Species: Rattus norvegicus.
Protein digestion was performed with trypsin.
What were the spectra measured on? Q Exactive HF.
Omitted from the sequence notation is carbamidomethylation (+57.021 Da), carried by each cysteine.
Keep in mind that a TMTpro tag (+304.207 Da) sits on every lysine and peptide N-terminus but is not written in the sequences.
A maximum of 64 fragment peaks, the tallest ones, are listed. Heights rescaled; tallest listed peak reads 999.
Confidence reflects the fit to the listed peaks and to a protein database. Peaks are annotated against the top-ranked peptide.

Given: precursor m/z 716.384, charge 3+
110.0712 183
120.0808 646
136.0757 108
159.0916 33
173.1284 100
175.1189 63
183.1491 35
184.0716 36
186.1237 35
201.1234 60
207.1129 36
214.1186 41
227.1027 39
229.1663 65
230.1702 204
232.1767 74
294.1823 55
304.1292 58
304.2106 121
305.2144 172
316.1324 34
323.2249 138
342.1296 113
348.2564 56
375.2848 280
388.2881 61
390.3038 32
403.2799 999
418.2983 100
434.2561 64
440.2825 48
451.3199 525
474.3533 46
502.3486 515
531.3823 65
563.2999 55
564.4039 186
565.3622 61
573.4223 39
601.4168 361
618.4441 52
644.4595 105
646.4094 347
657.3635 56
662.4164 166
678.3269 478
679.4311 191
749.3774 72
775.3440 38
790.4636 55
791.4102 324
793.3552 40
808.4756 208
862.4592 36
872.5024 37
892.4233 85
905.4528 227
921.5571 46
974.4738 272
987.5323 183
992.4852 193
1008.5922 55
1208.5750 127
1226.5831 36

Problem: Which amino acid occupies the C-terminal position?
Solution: K, that is, lysine.

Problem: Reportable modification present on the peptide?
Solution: No modification to report.

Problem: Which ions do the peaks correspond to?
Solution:
y1	451.32
y2	564.40
y3	679.43
y4	808.48
y5	921.56
y6	1008.59
b1	434.26
b2	563.30
b3	678.33
b4	791.41
b5	905.45
b6	992.49
b8	1226.58
y4-H2O	790.46
b6-H2O	974.47
b8-H2O	1208.58
int SI-CO	173.13
int SI	201.12
imm F	120.08
cleaved tag	305.21

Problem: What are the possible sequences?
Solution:
  EEDLNSFSIEDLK, 99%

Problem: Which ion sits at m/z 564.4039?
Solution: The peak at m/z 564.4039 is y2: the last 2 residues (LK), charge 1+.

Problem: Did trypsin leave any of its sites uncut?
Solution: No site was missed.